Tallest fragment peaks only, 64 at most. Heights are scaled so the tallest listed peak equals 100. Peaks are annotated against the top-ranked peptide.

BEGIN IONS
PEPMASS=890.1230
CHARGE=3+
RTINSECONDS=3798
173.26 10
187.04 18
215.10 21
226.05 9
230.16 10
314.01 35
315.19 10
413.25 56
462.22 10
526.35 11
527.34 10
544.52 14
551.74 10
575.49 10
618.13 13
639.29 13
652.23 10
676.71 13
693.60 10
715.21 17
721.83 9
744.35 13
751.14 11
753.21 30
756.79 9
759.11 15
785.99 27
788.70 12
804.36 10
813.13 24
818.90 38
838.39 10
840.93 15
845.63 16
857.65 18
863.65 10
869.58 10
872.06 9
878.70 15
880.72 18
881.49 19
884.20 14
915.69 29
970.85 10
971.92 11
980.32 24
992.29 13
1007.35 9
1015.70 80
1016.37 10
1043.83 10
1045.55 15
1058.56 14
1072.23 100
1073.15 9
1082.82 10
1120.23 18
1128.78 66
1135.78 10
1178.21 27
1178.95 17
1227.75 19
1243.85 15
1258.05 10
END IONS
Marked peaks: y19^2+ = 1072.23, y18^2+ = 1015.70, y20^2+ = 1128.78, b4 = 413.25, y22^3+ = 818.90, b3 = 314.01, y20^3+ = 753.21, y16^2+ = 915.69, y21^3+ = 785.99, y21^2+ = 1178.21, y17^2+ = 980.32, b2 = 215.10, y22^2+ = 1227.75, b16-H2O^2+ = 881.49, a2 = 187.04, y19^3+ or y7-H2O = 715.21, y13^2+ = 759.11, p-H2O^3+ = 884.20, b6 = 639.29, b5 = 526.35
Match: DVVVILAEANQKQEELRGEGDAER
Posterior probability: 0.90
Molecular formula: C111H186N34O42; Calculated mass: 2667.3464 Da; Error: +0.3 ppm; Share of listed intensity explained: 55%; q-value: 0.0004; Measured neutral mass: 2667.347 Da

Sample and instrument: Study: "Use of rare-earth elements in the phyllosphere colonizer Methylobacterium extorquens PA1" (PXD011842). The sample was taken from Methylorubrum extorquens PA1. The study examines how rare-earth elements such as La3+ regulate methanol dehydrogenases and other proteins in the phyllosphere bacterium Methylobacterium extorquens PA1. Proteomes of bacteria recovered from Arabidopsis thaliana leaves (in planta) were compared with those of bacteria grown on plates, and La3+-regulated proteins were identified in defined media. Sample conditions: strain: PA1; material: bacterial cells; setting: in planta (Arabidopsis thaliana phyllosphere). enzyme=trypsin. Mass spectrometer: Orbitrap Fusion. Fragmentation method: HCD. Low-resolution MS/MS; allow 0.5 m/z on fragment masses.